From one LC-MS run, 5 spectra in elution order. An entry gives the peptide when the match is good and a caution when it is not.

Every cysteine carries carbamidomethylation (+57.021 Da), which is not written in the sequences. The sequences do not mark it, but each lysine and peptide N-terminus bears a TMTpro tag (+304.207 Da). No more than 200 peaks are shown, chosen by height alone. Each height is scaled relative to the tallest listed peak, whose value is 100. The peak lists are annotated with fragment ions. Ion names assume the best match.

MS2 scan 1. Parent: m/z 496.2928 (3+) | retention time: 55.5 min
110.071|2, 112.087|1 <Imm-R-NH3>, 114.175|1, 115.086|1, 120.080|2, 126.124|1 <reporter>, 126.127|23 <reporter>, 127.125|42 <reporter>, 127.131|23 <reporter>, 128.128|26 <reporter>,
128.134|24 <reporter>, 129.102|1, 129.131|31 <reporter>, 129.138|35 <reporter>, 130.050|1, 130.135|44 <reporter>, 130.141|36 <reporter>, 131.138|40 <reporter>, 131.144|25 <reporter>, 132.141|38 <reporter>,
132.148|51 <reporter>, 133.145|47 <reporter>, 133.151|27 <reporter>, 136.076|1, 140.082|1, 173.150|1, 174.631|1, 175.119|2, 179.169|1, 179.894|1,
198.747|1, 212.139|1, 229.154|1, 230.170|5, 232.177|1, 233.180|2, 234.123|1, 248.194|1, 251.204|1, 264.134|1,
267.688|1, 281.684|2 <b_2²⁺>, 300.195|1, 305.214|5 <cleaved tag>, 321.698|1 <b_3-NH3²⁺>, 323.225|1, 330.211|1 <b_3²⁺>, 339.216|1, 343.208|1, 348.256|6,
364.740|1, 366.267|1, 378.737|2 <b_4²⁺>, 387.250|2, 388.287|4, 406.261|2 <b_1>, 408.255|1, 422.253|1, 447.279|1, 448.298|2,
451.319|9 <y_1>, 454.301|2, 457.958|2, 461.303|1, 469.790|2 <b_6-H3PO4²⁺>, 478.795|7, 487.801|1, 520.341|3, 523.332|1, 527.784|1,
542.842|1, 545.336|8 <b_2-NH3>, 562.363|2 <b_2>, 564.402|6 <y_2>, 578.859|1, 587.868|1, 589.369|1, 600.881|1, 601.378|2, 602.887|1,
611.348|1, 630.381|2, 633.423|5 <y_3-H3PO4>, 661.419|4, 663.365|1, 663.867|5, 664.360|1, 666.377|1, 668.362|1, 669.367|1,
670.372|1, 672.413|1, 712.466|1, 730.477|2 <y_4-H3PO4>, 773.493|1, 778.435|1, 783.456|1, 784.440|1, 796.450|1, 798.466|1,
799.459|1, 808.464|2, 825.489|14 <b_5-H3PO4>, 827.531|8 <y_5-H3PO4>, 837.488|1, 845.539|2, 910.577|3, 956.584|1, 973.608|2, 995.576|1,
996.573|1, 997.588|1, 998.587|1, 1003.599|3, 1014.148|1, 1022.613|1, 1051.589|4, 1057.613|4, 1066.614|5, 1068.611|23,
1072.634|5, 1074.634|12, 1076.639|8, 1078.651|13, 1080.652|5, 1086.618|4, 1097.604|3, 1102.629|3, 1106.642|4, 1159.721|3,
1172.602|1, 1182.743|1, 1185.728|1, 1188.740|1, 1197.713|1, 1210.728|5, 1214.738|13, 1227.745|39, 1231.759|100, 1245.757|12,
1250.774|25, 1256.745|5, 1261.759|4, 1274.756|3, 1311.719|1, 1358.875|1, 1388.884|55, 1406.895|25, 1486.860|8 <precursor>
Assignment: TRPPS[Phospho]LK (90%)
Theoretical neutral mass: 1485.8566 Da | Precursor error: +0.0 ppm | Intensity explained: 54% | Bonds covered: 6 of 6 | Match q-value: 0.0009

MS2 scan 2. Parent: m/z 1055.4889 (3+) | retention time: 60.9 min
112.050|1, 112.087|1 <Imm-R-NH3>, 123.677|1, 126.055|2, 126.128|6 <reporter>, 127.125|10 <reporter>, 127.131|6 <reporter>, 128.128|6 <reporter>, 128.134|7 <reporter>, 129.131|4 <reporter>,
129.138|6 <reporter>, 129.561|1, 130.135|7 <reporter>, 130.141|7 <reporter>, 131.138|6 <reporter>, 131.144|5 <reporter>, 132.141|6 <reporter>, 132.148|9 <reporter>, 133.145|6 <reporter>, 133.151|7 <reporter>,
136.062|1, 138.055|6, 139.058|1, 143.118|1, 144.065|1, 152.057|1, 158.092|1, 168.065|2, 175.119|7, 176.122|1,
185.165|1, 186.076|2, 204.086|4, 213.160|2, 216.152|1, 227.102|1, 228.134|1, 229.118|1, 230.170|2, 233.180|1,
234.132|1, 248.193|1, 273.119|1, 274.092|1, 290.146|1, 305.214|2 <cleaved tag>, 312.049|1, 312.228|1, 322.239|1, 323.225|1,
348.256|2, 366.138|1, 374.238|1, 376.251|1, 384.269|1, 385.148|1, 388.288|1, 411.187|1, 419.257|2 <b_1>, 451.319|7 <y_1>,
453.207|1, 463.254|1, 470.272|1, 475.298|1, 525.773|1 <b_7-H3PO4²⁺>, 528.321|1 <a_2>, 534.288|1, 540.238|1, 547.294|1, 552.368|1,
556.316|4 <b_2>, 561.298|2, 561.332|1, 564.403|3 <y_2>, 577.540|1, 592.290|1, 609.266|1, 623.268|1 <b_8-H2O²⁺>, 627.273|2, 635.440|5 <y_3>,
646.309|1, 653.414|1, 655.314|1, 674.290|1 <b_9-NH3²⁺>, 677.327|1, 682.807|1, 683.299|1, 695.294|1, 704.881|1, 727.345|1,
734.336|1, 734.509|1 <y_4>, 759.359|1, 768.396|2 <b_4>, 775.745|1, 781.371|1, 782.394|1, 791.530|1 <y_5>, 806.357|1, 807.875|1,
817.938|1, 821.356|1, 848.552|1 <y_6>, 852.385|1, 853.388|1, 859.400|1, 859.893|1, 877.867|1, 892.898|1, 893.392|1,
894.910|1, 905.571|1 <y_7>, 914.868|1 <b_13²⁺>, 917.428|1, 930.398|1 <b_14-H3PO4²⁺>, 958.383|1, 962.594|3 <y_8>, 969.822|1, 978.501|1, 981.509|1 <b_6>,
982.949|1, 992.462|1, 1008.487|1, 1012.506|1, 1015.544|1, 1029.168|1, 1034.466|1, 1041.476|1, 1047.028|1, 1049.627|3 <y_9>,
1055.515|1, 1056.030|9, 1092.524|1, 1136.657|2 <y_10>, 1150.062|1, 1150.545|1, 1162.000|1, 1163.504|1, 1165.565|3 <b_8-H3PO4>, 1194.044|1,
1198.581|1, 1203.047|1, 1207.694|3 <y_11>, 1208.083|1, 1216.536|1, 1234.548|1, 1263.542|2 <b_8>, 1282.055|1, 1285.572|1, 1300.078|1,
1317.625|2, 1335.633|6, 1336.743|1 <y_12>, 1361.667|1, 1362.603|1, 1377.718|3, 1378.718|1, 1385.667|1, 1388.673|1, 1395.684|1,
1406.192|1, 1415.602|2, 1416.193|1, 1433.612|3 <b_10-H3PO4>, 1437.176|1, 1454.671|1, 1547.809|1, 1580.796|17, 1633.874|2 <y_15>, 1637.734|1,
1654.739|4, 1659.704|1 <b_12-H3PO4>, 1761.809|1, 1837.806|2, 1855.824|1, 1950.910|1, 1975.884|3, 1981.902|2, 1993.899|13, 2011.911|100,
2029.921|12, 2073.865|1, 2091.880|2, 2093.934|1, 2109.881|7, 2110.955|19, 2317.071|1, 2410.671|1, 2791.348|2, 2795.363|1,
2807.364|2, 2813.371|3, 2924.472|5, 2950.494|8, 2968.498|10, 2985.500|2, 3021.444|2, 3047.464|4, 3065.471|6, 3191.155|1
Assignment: NHPDRGS[Phospho]DTS[Phospho]PEAEASSGGGGVALK (80%); alternatively NHPDRGS[Phospho]DT[Phospho]SPEAEASSGGGGVALK (10%)

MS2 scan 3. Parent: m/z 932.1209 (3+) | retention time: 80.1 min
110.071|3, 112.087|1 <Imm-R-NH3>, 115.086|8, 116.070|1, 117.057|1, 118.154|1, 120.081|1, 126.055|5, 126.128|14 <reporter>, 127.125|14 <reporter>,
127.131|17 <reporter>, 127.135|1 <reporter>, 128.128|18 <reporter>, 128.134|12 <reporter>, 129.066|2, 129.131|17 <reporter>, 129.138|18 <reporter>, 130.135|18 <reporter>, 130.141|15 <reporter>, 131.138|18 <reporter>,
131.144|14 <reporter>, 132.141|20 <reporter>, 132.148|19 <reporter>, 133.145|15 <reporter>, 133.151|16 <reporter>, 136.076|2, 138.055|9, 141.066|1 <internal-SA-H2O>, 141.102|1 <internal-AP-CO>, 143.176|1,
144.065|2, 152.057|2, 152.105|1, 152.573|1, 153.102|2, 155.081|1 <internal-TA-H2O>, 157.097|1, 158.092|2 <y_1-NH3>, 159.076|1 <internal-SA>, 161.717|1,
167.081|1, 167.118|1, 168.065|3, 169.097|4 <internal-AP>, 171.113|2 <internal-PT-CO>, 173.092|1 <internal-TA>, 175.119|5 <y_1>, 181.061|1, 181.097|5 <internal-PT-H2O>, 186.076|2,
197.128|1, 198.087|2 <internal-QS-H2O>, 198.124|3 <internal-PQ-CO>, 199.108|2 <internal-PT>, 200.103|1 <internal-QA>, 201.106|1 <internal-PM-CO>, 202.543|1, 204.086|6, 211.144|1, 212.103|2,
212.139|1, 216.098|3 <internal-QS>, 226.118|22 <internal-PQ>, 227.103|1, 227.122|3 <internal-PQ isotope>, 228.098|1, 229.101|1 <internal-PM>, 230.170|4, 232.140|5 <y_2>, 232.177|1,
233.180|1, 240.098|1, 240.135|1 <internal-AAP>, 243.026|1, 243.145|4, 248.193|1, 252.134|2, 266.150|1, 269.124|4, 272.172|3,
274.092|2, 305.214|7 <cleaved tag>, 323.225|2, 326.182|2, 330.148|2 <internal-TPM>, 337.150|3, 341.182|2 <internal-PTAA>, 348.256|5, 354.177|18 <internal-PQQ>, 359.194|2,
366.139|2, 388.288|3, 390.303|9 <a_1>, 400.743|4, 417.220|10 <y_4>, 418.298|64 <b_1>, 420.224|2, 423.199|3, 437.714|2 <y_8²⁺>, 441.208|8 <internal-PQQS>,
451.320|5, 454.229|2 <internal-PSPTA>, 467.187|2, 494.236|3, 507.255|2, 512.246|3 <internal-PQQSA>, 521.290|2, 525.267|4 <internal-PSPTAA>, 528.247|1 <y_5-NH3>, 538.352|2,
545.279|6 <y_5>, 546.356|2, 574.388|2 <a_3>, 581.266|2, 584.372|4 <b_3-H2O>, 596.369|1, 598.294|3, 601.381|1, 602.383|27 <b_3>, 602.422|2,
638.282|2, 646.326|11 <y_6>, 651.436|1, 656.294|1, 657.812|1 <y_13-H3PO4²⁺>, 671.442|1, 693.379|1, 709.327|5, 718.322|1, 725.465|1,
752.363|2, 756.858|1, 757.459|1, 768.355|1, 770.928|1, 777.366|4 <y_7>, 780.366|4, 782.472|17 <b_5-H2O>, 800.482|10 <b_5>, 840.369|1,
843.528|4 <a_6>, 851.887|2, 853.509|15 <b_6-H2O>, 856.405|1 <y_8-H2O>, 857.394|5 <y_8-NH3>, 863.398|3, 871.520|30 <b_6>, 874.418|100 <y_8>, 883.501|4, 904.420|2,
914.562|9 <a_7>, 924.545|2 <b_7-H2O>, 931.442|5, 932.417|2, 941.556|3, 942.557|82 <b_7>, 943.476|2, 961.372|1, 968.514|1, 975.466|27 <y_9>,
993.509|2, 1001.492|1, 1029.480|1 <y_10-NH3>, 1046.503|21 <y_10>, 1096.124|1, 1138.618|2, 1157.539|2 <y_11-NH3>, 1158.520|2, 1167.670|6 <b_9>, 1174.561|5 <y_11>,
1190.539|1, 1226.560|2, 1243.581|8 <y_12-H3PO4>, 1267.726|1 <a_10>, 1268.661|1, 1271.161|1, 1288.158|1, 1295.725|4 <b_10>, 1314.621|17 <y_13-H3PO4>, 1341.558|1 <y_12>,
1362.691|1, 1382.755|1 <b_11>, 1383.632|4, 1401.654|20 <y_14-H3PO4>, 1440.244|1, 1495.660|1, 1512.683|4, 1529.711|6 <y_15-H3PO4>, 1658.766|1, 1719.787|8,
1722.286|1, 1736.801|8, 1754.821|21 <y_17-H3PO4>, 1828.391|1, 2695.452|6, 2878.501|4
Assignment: LPSPTAAPQQSAS[Phospho]QATPMTQGQGR (98%)
Theoretical neutral mass: 2793.3441 Da | Precursor error: -1.2 ppm | Intensity explained: 79% | Bonds covered: 19 of 23 | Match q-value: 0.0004

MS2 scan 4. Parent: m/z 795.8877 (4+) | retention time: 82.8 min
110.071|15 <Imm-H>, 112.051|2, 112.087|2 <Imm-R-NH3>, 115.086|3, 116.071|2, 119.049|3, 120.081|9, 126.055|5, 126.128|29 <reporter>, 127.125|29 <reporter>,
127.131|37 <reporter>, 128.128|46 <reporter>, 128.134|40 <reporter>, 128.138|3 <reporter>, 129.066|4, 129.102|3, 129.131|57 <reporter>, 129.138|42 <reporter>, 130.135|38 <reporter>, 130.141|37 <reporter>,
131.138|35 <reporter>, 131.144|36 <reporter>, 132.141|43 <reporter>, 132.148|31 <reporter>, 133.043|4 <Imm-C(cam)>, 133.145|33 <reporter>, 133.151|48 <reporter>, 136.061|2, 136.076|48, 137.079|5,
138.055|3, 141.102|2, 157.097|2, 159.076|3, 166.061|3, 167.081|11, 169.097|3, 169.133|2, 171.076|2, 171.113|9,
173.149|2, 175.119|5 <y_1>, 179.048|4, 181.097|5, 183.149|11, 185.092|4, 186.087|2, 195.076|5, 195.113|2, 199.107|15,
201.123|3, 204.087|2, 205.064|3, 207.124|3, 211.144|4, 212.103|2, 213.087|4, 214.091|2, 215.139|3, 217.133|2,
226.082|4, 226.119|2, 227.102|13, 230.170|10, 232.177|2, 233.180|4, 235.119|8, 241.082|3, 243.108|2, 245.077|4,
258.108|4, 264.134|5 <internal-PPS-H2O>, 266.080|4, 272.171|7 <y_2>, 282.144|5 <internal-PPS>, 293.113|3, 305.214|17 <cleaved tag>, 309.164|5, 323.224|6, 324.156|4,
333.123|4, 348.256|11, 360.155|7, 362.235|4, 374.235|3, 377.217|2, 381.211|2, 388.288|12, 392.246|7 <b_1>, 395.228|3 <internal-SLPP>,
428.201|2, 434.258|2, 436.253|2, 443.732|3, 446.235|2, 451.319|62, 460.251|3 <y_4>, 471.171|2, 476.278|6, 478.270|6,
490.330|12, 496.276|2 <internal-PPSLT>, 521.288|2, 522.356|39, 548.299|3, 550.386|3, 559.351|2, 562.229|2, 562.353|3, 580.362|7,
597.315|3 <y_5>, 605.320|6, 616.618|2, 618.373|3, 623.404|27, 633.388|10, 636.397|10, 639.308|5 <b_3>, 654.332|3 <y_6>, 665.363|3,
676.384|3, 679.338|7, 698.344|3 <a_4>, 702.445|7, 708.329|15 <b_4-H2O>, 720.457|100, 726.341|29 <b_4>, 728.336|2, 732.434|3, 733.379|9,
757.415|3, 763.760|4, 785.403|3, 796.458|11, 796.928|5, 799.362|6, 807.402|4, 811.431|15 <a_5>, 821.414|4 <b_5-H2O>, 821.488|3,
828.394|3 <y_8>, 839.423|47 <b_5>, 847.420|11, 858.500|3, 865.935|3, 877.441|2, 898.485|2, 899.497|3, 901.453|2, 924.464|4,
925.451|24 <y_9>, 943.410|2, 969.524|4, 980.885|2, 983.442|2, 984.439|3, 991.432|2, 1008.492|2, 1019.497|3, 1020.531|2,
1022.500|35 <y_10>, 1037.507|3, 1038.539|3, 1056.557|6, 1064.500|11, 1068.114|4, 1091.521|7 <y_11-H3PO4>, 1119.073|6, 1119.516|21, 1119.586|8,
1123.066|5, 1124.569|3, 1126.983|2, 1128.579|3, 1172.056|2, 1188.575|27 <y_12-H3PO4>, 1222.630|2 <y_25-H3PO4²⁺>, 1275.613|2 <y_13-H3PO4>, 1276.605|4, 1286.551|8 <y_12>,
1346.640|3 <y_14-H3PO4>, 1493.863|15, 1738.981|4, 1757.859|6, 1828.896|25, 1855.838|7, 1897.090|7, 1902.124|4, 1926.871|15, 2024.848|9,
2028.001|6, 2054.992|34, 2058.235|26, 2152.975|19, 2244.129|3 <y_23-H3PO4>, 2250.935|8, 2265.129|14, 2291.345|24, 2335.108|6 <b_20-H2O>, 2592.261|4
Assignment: SSCSLPPSLTTSTLASPS[Phospho]PPSSGHSTPR (90%)
Theoretical neutral mass: 3179.5131 Da | Precursor error: +2.7 ppm | Intensity explained: 46% | Bonds covered: 13 of 27 | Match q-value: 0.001

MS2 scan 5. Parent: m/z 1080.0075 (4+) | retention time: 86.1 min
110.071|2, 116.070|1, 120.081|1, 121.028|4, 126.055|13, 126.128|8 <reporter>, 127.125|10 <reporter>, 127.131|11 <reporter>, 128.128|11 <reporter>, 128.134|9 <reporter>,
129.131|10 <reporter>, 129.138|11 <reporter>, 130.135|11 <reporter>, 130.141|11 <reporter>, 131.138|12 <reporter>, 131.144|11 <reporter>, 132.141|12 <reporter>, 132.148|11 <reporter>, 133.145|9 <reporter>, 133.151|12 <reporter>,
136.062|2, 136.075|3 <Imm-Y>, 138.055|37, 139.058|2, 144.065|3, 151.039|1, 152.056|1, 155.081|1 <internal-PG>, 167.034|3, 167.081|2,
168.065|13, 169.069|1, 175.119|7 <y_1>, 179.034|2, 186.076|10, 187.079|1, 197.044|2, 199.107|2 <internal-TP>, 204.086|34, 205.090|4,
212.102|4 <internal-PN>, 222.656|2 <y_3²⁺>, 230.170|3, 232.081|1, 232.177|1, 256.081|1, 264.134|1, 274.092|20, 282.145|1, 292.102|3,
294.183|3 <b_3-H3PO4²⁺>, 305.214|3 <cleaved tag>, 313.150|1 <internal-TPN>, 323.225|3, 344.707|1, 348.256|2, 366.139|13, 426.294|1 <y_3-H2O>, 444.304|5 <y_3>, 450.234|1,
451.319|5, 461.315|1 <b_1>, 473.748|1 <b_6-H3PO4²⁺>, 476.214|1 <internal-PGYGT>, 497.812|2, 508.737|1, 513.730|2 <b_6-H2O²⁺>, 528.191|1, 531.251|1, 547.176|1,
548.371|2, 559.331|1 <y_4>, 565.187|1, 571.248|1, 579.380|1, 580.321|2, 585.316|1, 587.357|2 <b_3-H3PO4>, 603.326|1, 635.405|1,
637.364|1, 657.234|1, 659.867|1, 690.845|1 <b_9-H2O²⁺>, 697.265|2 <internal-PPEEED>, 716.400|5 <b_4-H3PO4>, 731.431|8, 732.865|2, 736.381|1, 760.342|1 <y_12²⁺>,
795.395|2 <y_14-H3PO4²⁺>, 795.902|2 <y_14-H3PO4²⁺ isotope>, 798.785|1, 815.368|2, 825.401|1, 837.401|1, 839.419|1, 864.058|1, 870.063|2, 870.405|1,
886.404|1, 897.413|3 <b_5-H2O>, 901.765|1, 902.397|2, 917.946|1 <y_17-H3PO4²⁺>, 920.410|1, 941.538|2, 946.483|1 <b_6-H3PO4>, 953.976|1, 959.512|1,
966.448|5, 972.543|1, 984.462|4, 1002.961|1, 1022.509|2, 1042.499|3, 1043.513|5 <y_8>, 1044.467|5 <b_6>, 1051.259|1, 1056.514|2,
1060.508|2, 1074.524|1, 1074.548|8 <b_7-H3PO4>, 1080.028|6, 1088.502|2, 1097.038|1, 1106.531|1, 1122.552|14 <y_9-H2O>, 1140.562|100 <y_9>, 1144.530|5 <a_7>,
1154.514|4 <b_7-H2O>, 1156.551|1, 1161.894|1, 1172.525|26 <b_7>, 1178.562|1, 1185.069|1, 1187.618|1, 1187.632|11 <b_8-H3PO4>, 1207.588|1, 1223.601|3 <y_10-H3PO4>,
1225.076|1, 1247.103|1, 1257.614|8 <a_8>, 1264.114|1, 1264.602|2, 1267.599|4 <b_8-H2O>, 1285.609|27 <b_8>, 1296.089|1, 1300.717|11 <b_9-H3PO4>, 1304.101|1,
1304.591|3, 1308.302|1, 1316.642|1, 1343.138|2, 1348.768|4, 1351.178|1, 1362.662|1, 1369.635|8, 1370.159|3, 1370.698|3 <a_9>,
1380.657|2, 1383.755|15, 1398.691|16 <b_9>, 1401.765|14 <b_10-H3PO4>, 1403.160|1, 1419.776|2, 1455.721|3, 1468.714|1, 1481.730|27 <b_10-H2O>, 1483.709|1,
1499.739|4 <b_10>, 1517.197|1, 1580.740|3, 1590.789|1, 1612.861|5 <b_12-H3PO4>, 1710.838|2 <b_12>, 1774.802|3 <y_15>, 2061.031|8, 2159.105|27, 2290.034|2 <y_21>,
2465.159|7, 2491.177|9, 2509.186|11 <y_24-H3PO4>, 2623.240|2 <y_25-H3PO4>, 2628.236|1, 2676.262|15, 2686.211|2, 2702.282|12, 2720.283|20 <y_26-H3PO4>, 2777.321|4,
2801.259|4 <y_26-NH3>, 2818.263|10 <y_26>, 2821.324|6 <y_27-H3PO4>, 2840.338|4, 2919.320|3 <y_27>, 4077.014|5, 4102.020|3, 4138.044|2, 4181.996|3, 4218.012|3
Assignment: RGS[Phospho]ETEQLLTPNPGYGTQAGTSPAPTT[Phospho]PPEEEDLRR (85%)
Theoretical neutral mass: 4315.9960 Da | Precursor error: +1.1 ppm | Intensity explained: 56% | Bonds covered: 15 of 35

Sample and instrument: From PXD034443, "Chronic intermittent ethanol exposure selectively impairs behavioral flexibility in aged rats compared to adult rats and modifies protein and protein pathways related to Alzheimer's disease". The analysed material came from Rattus norvegicus. Recorded for this sample: material: hippocampus; time: aged (70 weeks old at start); extract: phosphopeptide enrichment; tmt mix: ethanol gavage and water gavage rats; fraction: 4. Digested with trypsin. Recorded on Q Exactive HF.